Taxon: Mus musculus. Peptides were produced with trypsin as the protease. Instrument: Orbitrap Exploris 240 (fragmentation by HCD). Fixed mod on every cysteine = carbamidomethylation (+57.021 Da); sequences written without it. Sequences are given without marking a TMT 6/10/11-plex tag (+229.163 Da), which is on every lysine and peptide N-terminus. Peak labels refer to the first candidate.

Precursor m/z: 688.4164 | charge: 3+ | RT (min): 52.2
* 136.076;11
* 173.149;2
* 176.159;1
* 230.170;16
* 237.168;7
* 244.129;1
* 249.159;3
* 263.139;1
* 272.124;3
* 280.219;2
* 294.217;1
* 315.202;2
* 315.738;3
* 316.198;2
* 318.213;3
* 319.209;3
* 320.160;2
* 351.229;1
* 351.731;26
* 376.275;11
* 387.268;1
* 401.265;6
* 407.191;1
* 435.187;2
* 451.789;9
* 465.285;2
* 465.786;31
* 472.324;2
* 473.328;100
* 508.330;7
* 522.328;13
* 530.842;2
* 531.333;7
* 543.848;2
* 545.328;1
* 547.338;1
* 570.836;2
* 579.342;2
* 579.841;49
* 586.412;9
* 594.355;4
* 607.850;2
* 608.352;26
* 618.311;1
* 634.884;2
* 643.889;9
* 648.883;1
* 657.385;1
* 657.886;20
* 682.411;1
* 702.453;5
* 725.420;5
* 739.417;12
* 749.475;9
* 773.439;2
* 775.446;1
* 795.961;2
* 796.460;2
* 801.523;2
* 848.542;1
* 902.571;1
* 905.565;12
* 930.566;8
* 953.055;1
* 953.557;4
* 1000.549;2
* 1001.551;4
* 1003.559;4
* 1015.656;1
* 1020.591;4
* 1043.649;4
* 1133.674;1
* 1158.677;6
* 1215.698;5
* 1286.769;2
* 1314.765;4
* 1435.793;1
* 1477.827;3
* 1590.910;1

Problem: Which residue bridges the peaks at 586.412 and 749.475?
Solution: Observed 163.063, residue mass 163.063, matched to tyrosine (Y).

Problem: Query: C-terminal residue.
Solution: K (lysine).

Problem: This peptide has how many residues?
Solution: 12 residues long.

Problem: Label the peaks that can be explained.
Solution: 376.28 is y1 +K; 473.33 is y2 +P; 237.17 is y2++; 586.41 is y3 +I; 749.48 is y4 +Y; 848.54 is y5 +V; 905.57 is y6 +G; 1020.59 is y7 +N(+0.98); 1133.67 is y8 +L; 294.22 is b1++ +K; 702.45 is b2 +D; 351.73 is b2++; 801.52 is b3 +V; 401.27 is b3++; 930.57 is b4 +E; 465.79 is b4++; 1043.65 is b5 +L; 522.33 is b5++; 1158.68 is b6 +N(+0.98); 579.84 is b6++; 1215.70 is b7 +G; 608.35 is b7++; 1314.77 is b8 +V; 657.89 is b8++; 1477.83 is b9 +Y; 739.42 is b9++; 1590.91 is b10 +I; 795.96 is b10++; 1003.56 is y7-NH3; 570.84 is b6-H2O++; 648.88 is b8-H2O++; 902.57 is a4; 1015.66 is a5; 1286.77 is a8; 682.41 is prec-H2O+++; 263.14 is int(VY); 272.12 is int(N(+0.98)GV); 320.16 is int(GVY); 435.19 is int(N(+0.98)GVY); 136.08 is Y immonium; 230.17 is tag ion; 796.46 is b10++ 13C

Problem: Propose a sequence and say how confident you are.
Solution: KDVELN(+0.98)GVYIPK
Estimated probability: 99%
Lower-ranked matches: none